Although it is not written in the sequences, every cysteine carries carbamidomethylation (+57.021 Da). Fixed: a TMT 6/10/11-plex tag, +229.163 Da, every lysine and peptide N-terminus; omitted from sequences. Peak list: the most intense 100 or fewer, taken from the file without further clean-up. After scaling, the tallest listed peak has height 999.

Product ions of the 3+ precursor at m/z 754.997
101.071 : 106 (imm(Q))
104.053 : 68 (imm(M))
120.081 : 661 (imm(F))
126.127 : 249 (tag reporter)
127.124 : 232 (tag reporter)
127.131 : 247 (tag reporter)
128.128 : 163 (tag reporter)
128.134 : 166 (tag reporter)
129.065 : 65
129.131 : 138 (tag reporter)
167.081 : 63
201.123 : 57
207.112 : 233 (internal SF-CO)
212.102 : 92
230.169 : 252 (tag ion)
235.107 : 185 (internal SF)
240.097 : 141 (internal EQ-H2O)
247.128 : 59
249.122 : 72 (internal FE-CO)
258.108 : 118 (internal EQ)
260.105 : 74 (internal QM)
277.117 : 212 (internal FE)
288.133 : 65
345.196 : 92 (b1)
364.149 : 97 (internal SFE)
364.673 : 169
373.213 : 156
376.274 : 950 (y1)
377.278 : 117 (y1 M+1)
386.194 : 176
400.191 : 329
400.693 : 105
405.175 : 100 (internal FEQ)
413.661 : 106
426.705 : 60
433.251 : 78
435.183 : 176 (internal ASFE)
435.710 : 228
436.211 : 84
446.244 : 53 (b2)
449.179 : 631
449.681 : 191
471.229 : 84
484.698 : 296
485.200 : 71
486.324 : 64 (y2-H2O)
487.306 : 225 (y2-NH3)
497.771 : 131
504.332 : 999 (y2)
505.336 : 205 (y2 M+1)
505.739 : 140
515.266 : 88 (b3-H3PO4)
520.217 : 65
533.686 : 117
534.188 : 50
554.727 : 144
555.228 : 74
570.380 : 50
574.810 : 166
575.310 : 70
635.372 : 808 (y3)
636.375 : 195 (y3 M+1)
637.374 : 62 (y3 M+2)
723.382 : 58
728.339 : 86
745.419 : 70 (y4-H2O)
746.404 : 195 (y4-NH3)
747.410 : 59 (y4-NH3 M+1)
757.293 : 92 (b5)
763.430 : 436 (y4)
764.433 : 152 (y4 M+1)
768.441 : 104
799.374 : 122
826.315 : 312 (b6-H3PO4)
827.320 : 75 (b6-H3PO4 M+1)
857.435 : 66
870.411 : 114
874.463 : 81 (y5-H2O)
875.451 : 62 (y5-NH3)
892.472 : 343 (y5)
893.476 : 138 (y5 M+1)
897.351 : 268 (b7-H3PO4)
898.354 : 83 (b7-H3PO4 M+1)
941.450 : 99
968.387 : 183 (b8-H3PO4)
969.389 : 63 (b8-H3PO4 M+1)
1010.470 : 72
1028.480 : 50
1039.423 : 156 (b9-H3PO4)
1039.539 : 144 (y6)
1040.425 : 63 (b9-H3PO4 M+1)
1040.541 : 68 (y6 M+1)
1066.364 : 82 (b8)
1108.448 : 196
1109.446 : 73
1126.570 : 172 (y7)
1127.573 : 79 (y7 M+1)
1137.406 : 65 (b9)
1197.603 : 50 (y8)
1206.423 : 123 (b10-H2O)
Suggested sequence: DTS(ph)SGS(ph)AAASFEQMQK - 0.70; or DTSS(ph)GS(ph)AAASFEQMQK - 0.30

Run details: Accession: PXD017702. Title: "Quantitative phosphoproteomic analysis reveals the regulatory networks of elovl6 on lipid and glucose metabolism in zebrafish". Sample origin: Danio rerio. Conditions of this sample: material: liver; extract: IMAC phosphopeptide enrichment; tmt mix: wild type and elovl6 knockout livers. Proteolysis: trypsin. MS instrument: Q Exactive Plus | fragmentation: HCD.